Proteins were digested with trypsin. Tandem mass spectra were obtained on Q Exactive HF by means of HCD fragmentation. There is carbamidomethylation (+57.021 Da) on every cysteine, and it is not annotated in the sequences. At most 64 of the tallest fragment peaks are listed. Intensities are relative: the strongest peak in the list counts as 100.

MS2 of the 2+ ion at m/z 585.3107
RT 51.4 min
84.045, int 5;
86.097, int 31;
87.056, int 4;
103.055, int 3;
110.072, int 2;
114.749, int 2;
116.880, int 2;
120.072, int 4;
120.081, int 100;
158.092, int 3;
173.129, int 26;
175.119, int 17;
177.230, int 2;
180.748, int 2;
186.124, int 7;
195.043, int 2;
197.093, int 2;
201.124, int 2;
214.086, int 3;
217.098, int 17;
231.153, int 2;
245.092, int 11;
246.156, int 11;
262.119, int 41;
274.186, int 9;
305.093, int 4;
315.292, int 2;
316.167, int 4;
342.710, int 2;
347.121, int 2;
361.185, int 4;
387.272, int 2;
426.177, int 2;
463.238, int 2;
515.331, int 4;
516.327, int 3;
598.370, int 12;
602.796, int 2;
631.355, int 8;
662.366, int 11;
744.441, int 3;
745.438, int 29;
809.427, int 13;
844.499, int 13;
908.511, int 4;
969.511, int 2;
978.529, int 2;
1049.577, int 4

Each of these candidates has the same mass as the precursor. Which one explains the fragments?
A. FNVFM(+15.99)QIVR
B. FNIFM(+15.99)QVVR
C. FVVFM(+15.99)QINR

Which one? A, FNVFM(+15.99)QIVR. b and y ions matched to peaks: 9 for A, 4 for B and 1 for C.

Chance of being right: 99%
Peaks accounted for:
84.05	immonium Q-17
86.10	immonium L/I
87.06	immonium N
120.08	immonium F
158.09	y1-17
175.12	y1
245.09	b2-17
262.12	b2
274.19	y2
361.19	b3
387.27	y3
515.33	y4
598.37	y5-64
662.37	y5
745.44	y6-64
809.43	y6
908.51	y7